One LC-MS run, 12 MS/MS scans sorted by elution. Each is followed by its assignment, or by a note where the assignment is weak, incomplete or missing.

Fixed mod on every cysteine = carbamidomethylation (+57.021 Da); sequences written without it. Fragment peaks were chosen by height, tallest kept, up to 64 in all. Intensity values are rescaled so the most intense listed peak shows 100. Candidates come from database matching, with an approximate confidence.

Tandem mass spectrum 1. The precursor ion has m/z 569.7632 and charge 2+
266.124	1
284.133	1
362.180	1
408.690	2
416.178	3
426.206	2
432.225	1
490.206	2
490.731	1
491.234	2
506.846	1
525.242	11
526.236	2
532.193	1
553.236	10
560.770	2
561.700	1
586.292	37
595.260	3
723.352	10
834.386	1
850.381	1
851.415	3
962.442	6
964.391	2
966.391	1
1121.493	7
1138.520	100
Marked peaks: 1138.520 -> prec, 586.292 -> y5, 525.242 -> a5, 723.352 -> y6, 553.236 -> b5, 962.442 -> y8-H2O, 416.178 -> b4, 851.415 -> y7, 491.234 -> QHPQ internal, 426.206 -> y7++, 834.386 -> y7-NH3, 362.180 -> y6++, 490.731 -> y8++
First choice: SAEQHPQADR - fairly confident
Monoisotopic mass: 1137.5163 Da
Protein match: Phenylalanine--tRNA ligase beta subunit (pheT, B2UP38)
Termini: one end was not made by the enzyme
Residues whose order the peaks leave open: S1-A2, P6-R10

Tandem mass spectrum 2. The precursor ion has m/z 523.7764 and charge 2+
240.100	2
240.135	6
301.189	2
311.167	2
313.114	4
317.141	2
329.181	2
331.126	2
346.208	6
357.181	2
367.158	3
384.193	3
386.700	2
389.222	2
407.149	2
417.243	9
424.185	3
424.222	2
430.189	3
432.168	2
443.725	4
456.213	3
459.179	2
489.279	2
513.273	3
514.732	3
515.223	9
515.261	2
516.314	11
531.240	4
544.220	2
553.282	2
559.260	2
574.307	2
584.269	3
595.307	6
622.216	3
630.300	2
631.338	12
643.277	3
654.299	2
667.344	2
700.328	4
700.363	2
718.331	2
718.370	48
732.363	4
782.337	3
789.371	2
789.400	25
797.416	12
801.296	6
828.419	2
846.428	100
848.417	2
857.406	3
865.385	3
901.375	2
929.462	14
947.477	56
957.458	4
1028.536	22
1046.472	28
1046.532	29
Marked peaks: 846.428 -> y10, 947.477 -> y11, 718.370 -> y8, 789.400 -> y9, 929.462 -> y11-H2O, 631.338 -> y7, 516.314 -> y6, 417.243 -> y5, 346.208 -> y4, 240.135 -> b3-H2O, 531.240 -> b6, 311.167 -> b4-H2O, 828.419 -> y10-H2O, 630.300 -> b7, 700.363 -> y8-H2O, 329.181 -> b4, 386.700 -> y9-NH3++, 331.126 -> GASD internal, 515.261 -> prec-NH3++
First choice: VTGASDVAGAAK - confident
Monoisotopic mass: 1045.5404 Da
Protein match: Large ribosomal subunit protein uL10 (rplJ, B2UQY4)
Termini: one end was not made by the enzyme
Residues whose order the peaks leave open: G9-K12

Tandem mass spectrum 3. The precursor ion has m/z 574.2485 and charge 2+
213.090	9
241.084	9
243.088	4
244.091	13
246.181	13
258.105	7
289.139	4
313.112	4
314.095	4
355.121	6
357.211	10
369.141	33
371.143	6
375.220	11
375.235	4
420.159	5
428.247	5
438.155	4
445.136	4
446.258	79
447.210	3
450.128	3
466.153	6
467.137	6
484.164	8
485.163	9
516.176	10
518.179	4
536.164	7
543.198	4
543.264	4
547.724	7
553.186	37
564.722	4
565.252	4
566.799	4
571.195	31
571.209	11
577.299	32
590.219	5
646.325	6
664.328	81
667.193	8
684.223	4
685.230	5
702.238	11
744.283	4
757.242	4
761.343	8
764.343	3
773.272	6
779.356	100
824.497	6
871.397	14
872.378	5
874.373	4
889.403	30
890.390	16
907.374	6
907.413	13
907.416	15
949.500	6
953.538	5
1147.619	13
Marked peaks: 779.356 -> y7, 664.328 -> y6, 446.258 -> y4, 553.186 -> b5-H2O, 369.141 -> b3, 577.299 -> y5, 571.195 -> b5, 889.403 -> y8-H2O, 890.390 -> y8-NH3, 907.416 -> y8, 246.181 -> y2, 244.091 -> QD internal, 375.220 -> y3, 702.238 -> b6, 357.211 -> y3-H2O, 241.084 -> b2, 761.343 -> y7-H2O, 484.164 -> b4, 258.105 -> EQ internal, 646.325 -> y6-H2O, 773.272 -> b7, 466.153 -> b4-H2O, 467.137 -> b4-NH3, 428.247 -> y4-H2O, 684.223 -> b6-H2O, 543.198 -> a5
First choice: (pyro)-EEQDSMAEVK - leaning

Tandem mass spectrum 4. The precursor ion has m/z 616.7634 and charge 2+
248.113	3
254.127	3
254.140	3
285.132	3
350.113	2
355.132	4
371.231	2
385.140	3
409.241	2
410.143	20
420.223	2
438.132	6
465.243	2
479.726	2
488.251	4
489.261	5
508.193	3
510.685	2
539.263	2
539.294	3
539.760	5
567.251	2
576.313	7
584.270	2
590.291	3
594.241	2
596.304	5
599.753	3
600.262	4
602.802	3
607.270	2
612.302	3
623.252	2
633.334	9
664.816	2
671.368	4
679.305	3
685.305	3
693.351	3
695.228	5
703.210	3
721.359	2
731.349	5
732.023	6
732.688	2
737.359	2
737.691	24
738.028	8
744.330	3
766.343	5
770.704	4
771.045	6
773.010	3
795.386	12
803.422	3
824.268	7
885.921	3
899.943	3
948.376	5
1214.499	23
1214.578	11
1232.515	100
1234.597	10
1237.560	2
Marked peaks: 410.143 -> a3, 795.386 -> y7, 824.268 -> b7, 438.132 -> b3, 948.376 -> y8, 695.228 -> b6, 285.132 -> b2, 409.241 -> y3
First choice: FHEAGEEYVK + an aluminium ion in place of three protons (+23.958 Da) (site open) - doubtful

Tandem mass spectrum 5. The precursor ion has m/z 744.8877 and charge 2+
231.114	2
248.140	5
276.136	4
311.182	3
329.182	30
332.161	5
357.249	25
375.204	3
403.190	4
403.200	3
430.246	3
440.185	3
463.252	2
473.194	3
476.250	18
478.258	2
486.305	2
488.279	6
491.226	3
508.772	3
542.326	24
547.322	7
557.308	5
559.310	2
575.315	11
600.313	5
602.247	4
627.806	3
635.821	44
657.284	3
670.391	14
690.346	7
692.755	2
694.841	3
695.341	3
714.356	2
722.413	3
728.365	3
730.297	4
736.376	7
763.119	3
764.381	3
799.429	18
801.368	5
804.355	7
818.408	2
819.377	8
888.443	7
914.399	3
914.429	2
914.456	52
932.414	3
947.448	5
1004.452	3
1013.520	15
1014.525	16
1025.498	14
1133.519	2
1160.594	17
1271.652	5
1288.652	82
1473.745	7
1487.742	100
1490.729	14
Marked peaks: 1288.652 -> y11, 914.456 -> y8, 635.821 -> y11-H2O++, 329.182 -> b3, 357.249 -> y3, 542.326 -> y5, 476.250 -> b4, 799.429 -> y7, 1160.594 -> y10, 1014.525 -> y9 isotope, 1013.520 -> y9, 670.391 -> y6, 575.315 -> b5, 819.377 -> b7, 547.322 -> a5, 736.376 -> prec-NH3++, 690.346 -> b6, 947.448 -> b8, 801.368 -> b7-H2O, 557.308 -> b5-H2O, 248.140 -> QF-CO internal, 276.136 -> QF internal, 375.204 -> VQF internal
First choice: TVQFVDEQGQPIK - confident
Monoisotopic mass: 1487.7620 Da
Protein match: Uncharacterized protein (Amuc_1569, B2ULK3)
Termini: one end was not made by the enzyme
Residues whose order the peaks leave open: T1-V2, G9-Q10, P11-K13

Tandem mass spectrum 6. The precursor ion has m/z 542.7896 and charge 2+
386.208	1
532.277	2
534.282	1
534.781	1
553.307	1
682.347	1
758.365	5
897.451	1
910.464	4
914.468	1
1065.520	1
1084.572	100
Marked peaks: 1084.572 -> prec, 758.365 -> y6, 910.464 -> b8, 532.277 -> y4, 534.781 -> prec-NH3++ isotope, 914.468 -> y7, 682.347 -> b6, 386.208 -> y3-NH3, 534.282 -> prec-NH3++, 897.451 -> y7-NH3, 553.307 -> b5
First choice: VARPEEIDR - fairly confident
Monoisotopic mass: 1083.5673 Da
Protein match: Peptidase M16 domain protein (Amuc_0576, B2UPD6)
Termini: one end was not made by the enzyme
Residues whose order the peaks leave open: V1-A2, P4-E5, I7-D8

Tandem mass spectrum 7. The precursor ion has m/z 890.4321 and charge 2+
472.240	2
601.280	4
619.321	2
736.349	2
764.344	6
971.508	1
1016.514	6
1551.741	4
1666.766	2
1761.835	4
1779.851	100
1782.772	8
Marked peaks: 1779.851 -> prec, 764.344 -> b6, 1016.514 -> y9, 1551.741 -> y13, 601.280 -> b5, 619.321 -> y5, 472.240 -> b4, 1666.766 -> y14, 736.349 -> a6
First choice: IDKDEYPQTAAIEMR - fairly confident
Monoisotopic mass: 1778.8509 Da
Protein match: Glutamate decarboxylase (Amuc_0372, B2UN99)
Termini: one end was not made by the enzyme
Residues whose order the peaks leave open: K3-D4, P7-A10, A11-R15

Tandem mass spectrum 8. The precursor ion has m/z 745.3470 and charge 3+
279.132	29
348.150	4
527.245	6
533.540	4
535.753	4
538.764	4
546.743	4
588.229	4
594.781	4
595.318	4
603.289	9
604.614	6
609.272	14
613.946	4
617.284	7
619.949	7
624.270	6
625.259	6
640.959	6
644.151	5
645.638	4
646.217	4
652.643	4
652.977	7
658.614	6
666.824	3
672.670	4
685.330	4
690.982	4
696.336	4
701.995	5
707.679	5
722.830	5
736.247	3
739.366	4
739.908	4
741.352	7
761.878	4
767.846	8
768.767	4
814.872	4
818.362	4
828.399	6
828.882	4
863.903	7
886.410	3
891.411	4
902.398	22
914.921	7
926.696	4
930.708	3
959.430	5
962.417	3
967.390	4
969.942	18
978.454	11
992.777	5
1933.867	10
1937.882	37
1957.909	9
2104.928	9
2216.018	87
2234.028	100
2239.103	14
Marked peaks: 2234.028 -> prec, 1937.882 -> b17-H2O, 279.132 -> y2, 902.398 -> y8, 969.942 -> b17-NH3++, 978.454 -> b17++, 1933.867 -> y16, 767.846 -> b13++, 617.284 -> b10++, 527.245 -> b9-NH3++, 535.753 -> b9++, 666.824 -> b11++
First choice: QTAPLCHVYYVSDANHVPY - tentative

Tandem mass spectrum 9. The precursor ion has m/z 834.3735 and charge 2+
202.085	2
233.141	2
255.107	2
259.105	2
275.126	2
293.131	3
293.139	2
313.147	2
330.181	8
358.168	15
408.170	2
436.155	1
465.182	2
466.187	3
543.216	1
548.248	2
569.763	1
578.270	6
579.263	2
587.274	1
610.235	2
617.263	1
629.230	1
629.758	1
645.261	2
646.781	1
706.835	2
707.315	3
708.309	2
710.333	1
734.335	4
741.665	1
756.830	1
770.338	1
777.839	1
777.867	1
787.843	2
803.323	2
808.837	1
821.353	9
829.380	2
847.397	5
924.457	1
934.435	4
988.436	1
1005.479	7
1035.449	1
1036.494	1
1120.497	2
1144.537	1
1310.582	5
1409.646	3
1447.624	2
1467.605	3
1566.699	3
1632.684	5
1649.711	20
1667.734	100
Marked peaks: 358.168 -> b4, 821.353 -> y7, 330.181 -> a4, 1005.479 -> y9, 578.270 -> y5, 1310.582 -> y11, 847.397 -> b8, 934.435 -> y8, 1409.646 -> y12, 707.315 -> y6, 1120.497 -> y10, 645.261 -> b6-H2O, 465.182 -> y4, 275.126 -> y2-H2O, 408.170 -> y3, 548.248 -> b5, 259.105 -> b3, 829.380 -> b8-H2O, 293.139 -> y2, 202.085 -> b2, 646.781 -> y11-H2O++, 756.830 -> b14++, 988.436 -> y9-NH3
First choice: NSGVW(kyn)DALNELGDHH - fairly confident
Monoisotopic mass: 1666.7336 Da
Protein match: DUF177 domain-containing protein (Amuc_0267, B2UMG1)
Residues whose order the peaks leave open: N1-S2

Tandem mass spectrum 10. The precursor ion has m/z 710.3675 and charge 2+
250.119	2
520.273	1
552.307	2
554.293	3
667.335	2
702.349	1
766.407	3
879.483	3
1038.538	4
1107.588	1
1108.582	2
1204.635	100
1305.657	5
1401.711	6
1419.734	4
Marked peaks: 1204.635 -> y10, 1305.657 -> y11, 766.407 -> y6, 879.483 -> y7, 554.293 -> y9++, 667.335 -> y5, 552.307 -> y4, 1107.588 -> y9
First choice: NTPPMIVDLYTR - confident
Monoisotopic mass: 1418.7228 Da
Protein match: Glutaminase (glsA, B2UL96)
Termini: one end was not made by the enzyme
Residues whose order the peaks leave open: P4-M5, L9-R12

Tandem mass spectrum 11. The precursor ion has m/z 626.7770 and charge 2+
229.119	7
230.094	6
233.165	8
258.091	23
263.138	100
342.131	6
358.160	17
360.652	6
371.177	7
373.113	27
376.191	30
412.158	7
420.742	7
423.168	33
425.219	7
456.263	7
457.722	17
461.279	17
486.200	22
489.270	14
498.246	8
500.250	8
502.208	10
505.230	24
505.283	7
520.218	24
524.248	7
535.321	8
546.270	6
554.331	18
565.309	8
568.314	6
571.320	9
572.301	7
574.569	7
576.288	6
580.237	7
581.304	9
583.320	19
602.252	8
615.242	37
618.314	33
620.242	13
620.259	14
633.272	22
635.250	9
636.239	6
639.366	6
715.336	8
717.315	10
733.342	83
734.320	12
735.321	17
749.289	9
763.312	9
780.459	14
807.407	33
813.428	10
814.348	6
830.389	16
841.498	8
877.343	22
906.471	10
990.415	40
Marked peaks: 263.138 -> y2, 733.342 -> b6, 990.415 -> b8, 618.314 -> b5, 423.168 -> y3, 376.191 -> b3, 505.230 -> DFIE internal, 520.218 -> y4, 358.160 -> IED internal, 461.279 -> a4, 830.389 -> b7, 489.270 -> b4, 502.208 -> y4-H2O, 635.250 -> y5, 715.336 -> b6-H2O, 229.119 -> b2, 342.131 -> EDP internal
First choice: IDFIEDPCPF - confident
Monoisotopic mass: 1251.5482 Da
Protein match: Enolase C-terminal domain-containing protein (Amuc_1816, B2UN23)
Termini: one end was not made by the enzyme
Residues whose order the peaks leave open: I1-D2, P9-F10

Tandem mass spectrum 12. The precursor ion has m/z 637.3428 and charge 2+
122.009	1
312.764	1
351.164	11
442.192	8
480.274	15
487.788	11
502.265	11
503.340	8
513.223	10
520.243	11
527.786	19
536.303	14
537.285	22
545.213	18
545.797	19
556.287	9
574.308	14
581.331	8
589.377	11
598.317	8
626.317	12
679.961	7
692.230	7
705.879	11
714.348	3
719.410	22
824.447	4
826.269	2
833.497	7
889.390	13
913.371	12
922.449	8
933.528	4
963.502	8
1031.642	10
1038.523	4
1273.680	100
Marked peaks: 1273.680 -> prec, 719.410 -> y7, 536.303 -> y10-H2O++, 626.317 -> b6, 598.317 -> a6, 442.192 -> b4, 1038.523 -> b10-H2O
First choice: SPQEIASMVLAK - tentative

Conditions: The sample is from Akkermansia muciniphila ATCC BAA-835. Sample conditions: strain: ATCC BAA-835; treatment: monoculture; medium: BHI base medium; material: cell pellet; time: 24 h. Cleaved with trypsin. Instrument = timsTOF Pro.